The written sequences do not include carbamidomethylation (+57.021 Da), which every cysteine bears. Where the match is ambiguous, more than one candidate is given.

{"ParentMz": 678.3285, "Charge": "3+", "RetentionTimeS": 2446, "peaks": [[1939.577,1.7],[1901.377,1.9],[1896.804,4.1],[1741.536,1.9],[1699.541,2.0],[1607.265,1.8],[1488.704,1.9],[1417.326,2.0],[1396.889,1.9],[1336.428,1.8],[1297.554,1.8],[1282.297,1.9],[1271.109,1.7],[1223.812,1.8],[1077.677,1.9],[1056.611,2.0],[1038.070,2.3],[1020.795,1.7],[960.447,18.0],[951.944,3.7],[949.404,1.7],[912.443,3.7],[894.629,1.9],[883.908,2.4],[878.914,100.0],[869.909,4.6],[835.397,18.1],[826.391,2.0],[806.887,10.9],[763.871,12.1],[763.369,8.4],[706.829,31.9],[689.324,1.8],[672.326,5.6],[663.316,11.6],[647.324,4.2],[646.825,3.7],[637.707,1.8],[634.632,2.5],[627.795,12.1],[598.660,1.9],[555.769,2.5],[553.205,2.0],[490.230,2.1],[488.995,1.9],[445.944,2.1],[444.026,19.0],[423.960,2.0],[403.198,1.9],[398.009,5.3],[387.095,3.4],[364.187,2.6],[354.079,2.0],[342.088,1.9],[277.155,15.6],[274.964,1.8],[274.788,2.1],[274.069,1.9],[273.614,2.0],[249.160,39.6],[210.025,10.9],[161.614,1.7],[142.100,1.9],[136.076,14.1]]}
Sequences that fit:
1. IYSGSISAGSGAYNSTRGER (confidence 0.90)
Mass error: +1.3 ppm | Share of listed intensity explained: 71% | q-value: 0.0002 | Source protein: Elongation factor G (fusA, Q3ZZM6) | Position in protein: 330-349 | Precursor neutral mass: 2031.964 Da
Assigned peaks:
555.769: y10 2+
627.795: y12 2+
663.316: y13 2+
706.829: y14 2+
763.369: y15 2+
806.887: y16 2+
835.397: y17 2+
878.914: y18 2+
960.447: y19 2+
277.155: b2
364.187: b3
826.391: y17-H2O 2+
869.909: y18-H2O 2+
403.198: b4-H2O
490.230: b5-H2O
249.160: a2
672.326: prec-H2O 3+
136.076: Y immonium
763.871: y15 2+ isotope

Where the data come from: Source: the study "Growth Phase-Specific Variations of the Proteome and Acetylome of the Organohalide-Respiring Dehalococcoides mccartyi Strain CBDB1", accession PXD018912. The sample is from Dehalococcoides mccartyi CBDB1. Urea lysis with freeze/thaw and sonication, DTT/IAA, trypsin digestion, C18 desalting; acetyl-lysine peptides enriched with PTMScan antibody beads; nanoLC C18 100 min gradient, Orbitrap Fusion or Q Exactive HF, HCD data-dependent acquisition. Digestion protease: trypsin.